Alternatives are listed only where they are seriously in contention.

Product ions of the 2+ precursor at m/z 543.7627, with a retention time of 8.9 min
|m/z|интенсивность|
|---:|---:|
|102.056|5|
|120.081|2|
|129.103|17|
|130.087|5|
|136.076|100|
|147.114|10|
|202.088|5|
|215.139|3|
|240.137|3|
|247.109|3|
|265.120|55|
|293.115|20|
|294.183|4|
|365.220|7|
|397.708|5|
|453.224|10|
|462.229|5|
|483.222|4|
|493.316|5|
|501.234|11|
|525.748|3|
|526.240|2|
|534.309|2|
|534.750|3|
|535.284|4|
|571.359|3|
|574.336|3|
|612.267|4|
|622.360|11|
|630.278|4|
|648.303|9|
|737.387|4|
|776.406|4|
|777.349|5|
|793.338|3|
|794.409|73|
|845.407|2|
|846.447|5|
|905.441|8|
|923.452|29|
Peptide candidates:
1. YEGDEKAFK	very high
Molecular formula: C49H71N11O17; Theoretical neutral mass: 1085.5029 Da; Cleavages seen: 8 of 8; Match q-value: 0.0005; From protein: Adenylyl-sulfate reductase (DEACI_0465, A0A8S0XAH9); Species: Acididesulfobacillus acetoxydans; Specificity: one end was not made by the enzyme; Residues the ladder does not order: none
Explained peaks: E immonium 102.056, F immonium 120.081, y_1-H2O 129.103, y_1-NH3 130.087, Y immonium 136.076, y_1 147.114, a_2 265.120, b_2 293.115, y_2 294.183, y_3 365.220, y_7^2+ 397.708, y_8-H2O^2+ 453.224, y_8^2+ 462.229, y_4 493.316, y_5 622.360, y_6 737.387, b_7 793.338, y_7 794.409, y_8-H2O 905.441, y_8 923.452

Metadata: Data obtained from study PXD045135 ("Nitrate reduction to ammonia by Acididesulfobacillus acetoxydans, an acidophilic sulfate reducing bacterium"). This sample is of Acididesulfobacillus acetoxydans origin. Proteins were cut into peptides with trypsin. Data were collected with HCD fragmentation on Orbitrap Exploris 480.